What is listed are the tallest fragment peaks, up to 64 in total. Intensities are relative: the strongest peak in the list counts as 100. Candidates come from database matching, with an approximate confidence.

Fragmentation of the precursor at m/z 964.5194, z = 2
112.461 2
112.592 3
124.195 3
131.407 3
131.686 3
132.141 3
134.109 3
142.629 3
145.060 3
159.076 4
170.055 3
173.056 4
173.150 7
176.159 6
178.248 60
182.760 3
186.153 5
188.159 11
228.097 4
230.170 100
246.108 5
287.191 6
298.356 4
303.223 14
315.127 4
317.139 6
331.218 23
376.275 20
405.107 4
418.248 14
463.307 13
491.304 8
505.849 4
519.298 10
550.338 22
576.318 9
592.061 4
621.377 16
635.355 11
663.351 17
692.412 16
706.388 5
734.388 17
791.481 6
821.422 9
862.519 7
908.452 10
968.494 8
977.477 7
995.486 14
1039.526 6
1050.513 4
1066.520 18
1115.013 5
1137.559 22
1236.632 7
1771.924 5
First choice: (tmt)-TSTGSASSSAAVAASSK(tmt), probability 99%
PTMs: a TMT 6/10/11-plex tag on the N-terminus and a TMT 6/10/11-plex tag on K17
Calculated mass: 1927.0264 Da
Bond coverage: 16 of 16
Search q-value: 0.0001
Protein match: CAP-Gly domain-containing linker protein 2 (CLIP2, Q9UDT6)
Protein's organism: Homo sapiens
Observed mass: 1927.024 Da
Order not fixed by the main ion series: none
Marked peaks:
| m/z | ion |
|---|---|
| 230.170 | whole tag |
| 331.218 | b1 |
| 1137.559 | b11 |
| 550.338 | y3 |
| 376.275 | y1 |
| 1066.520 | b10 |
| 734.388 | b6 |
| 663.351 | b5 |
| 692.412 | y5 |
| 621.377 | y4 |
| 303.223 | a1 |
| 418.248 | b2 |
| 995.486 | b9 |
| 463.307 | y2 |
| 635.355 | a5 |
| 908.452 | b8 |
| 519.298 | b3 |
| 821.422 | b7 |
| 576.318 | b4 |
| 491.304 | a3 |
| 1236.632 | b12 |
| 977.477 | b9-H2O |
| 862.519 | y7 |
| 791.481 | y6 |
| 706.388 | a6 |
| 246.108 | STG internal |
| 228.097 | STG-H2O internal |
| 159.076 | TG internal |
| 145.060 | GS internal |

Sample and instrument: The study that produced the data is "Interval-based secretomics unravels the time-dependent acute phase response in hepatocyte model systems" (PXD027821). Sample source (organism): Homo sapiens. Experimental condition: material: secretome (cell culture supernatant). The enzyme used for digestion was trypsin. Acquisition was done on Q Exactive.